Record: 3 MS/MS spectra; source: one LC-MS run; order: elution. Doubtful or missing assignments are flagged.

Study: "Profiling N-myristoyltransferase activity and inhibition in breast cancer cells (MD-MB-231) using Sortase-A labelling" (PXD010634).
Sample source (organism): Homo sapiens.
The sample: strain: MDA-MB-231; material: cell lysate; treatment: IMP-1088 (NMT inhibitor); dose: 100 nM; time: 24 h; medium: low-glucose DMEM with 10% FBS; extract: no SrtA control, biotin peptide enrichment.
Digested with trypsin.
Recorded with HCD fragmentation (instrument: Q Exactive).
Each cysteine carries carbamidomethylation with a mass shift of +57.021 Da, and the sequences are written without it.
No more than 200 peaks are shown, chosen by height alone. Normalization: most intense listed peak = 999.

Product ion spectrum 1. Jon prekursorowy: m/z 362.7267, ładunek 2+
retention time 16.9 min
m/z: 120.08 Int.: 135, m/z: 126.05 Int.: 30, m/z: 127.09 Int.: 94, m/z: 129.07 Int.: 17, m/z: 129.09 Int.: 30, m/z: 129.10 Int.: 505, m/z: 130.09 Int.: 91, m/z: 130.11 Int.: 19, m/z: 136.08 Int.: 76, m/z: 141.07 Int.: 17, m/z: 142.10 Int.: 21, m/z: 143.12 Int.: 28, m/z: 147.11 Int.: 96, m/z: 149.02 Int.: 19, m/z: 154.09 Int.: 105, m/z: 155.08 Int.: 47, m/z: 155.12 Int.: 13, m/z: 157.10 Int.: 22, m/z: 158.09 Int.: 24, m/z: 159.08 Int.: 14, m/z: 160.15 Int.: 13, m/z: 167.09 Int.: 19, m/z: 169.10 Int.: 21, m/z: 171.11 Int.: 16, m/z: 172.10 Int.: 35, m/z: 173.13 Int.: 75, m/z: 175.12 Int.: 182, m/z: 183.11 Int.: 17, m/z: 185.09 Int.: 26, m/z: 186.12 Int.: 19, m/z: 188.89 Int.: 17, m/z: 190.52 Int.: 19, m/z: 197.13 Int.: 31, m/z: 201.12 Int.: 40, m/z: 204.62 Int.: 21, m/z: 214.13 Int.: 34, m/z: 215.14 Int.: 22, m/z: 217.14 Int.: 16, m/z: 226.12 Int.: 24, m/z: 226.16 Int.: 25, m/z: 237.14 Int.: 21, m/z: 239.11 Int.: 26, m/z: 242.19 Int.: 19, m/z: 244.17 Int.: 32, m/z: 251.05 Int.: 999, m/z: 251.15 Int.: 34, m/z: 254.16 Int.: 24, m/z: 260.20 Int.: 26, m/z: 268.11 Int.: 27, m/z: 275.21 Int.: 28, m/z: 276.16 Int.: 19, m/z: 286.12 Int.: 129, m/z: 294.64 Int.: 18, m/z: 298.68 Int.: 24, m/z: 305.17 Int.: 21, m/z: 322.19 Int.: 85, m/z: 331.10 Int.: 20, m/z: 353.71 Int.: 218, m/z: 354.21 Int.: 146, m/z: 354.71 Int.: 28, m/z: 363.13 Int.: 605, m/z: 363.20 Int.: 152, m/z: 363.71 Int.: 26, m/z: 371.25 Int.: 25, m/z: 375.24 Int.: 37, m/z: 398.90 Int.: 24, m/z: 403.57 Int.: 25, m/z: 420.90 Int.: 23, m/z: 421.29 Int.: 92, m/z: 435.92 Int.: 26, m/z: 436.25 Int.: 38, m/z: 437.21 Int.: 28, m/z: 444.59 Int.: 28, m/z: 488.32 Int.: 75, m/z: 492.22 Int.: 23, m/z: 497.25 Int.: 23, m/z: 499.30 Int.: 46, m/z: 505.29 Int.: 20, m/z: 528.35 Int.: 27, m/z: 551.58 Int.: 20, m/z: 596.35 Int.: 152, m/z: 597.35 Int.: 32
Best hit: KPPAVGR, fair
Precursor neutral mass: 723.439 Da
Peak labels: 175.12: y1; 499.30: y5; 596.35: y6; 298.68: y6++; 226.16: b2; 158.09: y1-NH3; 214.13: y2-H2O; 597.35: y6 isotope

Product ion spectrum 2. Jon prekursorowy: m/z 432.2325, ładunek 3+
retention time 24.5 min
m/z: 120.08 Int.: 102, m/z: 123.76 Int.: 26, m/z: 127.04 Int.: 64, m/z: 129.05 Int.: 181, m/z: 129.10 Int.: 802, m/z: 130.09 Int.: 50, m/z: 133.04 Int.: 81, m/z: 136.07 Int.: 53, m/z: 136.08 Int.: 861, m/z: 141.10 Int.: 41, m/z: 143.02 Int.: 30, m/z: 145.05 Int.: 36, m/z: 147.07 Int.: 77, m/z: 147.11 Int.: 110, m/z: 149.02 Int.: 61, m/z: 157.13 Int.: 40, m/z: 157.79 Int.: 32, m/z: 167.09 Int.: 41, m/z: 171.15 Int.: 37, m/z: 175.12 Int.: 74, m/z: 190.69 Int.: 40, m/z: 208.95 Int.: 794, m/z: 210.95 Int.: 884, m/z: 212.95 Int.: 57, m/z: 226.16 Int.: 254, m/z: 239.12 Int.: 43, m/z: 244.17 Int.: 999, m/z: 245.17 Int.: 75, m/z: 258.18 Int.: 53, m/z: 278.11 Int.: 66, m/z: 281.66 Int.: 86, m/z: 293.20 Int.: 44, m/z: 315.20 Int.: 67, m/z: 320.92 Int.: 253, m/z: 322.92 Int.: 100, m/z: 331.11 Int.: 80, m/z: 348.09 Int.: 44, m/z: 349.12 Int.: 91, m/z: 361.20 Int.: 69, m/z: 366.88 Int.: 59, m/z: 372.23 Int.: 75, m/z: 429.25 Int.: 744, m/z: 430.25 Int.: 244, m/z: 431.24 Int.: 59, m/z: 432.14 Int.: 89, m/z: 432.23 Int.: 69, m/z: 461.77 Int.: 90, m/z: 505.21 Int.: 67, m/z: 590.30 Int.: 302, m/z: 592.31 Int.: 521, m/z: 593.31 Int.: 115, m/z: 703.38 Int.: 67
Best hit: LKSTCIYGGAPK, firm
Intensity explained: 60%
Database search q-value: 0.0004
Precursor neutral mass: 1293.676 Da
Peak labels: 147.11: y1; 244.17: y2; 315.20: y3; 372.23: y4; 429.25: y5; 592.31: y6; 590.30: b5; 703.38: b6; 129.10: y1-H2O; 130.09: y1-NH3; 226.16: y2-H2O; 432.23: parent+++; 278.11: int YGG; 331.11: int STC-H2O; 349.12: int STC; 133.04: immonium C(cam); 136.08: immonium Y; 245.17: y2 isotope; 430.25: y5 isotope; 593.31: y6 isotope

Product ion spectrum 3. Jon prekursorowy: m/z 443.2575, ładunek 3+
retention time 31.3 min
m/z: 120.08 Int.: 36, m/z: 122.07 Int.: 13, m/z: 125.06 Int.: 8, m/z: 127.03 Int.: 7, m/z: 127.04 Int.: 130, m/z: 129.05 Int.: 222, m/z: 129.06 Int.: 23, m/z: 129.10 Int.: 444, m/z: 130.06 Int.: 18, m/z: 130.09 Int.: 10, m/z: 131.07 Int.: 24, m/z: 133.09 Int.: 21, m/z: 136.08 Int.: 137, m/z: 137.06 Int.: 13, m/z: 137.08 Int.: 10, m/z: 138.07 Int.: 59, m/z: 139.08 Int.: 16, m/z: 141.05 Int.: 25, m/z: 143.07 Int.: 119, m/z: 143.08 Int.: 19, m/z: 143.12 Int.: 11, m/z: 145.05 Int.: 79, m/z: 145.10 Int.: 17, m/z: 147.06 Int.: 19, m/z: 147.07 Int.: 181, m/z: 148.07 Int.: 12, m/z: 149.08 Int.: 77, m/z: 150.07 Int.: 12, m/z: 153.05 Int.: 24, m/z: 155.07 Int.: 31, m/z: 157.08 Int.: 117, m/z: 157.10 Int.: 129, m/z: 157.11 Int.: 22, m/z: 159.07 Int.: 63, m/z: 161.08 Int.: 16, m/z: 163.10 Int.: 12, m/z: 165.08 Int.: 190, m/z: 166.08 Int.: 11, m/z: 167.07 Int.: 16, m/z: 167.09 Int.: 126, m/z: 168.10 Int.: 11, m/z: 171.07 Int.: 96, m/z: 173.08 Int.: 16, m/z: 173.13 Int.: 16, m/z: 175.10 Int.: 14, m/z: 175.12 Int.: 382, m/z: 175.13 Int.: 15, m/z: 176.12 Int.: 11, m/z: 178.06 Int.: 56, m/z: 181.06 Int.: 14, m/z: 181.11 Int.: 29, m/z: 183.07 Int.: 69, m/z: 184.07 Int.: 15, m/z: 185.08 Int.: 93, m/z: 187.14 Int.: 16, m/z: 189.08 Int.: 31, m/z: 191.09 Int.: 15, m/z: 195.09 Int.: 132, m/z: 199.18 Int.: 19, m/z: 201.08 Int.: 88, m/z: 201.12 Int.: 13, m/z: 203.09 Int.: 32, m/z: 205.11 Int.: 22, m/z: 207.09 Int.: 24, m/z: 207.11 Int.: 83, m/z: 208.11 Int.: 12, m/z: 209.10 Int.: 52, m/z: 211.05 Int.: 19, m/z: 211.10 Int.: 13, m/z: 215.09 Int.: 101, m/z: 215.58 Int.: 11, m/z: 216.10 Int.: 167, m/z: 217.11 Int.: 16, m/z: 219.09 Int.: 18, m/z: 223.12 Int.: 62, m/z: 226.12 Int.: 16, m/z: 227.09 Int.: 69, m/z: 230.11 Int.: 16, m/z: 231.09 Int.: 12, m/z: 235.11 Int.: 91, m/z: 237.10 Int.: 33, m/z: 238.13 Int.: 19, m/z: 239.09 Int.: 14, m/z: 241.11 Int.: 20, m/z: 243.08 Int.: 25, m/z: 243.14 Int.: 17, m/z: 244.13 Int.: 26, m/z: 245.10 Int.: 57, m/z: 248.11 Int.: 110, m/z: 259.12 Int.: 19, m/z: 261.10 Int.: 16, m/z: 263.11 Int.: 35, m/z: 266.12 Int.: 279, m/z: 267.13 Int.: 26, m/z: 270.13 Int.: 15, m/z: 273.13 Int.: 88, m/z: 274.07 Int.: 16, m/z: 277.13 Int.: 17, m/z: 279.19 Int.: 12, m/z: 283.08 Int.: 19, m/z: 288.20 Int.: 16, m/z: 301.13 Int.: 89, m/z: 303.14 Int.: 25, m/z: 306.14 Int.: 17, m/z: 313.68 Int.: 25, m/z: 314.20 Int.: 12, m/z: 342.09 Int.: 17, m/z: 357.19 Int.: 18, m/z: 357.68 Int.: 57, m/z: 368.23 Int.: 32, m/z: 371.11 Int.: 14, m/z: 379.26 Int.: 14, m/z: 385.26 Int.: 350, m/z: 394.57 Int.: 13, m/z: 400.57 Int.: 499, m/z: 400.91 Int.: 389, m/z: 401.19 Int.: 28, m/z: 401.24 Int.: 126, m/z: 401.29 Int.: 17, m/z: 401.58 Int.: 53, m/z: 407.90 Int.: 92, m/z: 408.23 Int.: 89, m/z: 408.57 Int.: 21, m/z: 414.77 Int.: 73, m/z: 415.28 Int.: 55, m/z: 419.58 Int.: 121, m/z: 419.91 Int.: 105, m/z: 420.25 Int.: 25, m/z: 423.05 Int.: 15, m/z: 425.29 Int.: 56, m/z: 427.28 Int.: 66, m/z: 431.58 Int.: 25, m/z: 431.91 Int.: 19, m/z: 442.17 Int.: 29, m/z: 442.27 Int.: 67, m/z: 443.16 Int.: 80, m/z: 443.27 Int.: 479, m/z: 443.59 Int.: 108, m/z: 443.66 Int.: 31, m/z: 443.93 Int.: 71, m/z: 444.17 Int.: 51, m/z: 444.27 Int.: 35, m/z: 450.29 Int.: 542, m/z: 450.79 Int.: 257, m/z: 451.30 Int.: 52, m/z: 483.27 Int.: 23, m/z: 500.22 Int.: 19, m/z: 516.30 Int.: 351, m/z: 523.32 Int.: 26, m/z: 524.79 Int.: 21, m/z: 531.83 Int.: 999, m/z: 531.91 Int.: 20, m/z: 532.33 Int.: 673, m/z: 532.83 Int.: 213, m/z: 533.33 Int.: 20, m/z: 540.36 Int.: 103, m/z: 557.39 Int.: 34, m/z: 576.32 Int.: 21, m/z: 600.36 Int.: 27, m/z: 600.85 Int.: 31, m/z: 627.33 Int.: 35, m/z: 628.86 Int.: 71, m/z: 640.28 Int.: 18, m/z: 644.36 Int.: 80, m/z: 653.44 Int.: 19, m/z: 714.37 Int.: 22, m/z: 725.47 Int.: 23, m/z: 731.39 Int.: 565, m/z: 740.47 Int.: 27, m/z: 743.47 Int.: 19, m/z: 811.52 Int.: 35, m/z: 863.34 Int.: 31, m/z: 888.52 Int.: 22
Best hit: AGHYAASIIIRR, firm
Intensity explained: 43%
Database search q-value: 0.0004
From protein: Adenosine kinase (ADK, P55263)
Precursor neutral mass: 1326.751 Da
Peak labels: 175.12: y1; 557.39: y4; 279.19: y4++; 379.26: y6++; 414.77: y7++; 450.29: y8++; 531.83: y9++; 600.36: y10++; 400.57: y10+++; 628.86: y11++; 419.58: y11+++; 129.06: b2; 266.12: b3; 500.22: b5; 157.11: y1-H2O; 427.28: y3-NH3; 540.36: y4-NH3; 653.44: y5-NH3; 740.47: y6-NH3; 811.52: y7-NH3; 248.11: b3-H2O; 277.13: b6-H2O++; 640.28: b7-H2O; 238.13: a3; 230.11: int AAS; 306.14: int YAA; 136.08: immonium Y; 137.08: immonium Y isotope; 176.12: y1 isotope; 267.13: b3 isotope; 400.91: y10+++ isotope; 401.24: y10+++ 2nd isotope; 401.58: y10+++ 3rd isotope; 415.28: y7++ isotope; 419.91: y11+++ isotope; 420.25: y11+++ 2nd isotope; 450.79: y8++ isotope; 451.30: y8++ 2nd isotope; 532.33: y9++ isotope; 532.83: y9++ 2nd isotope; 533.33: y9++ 3rd isotope; 600.85: y10++ isotope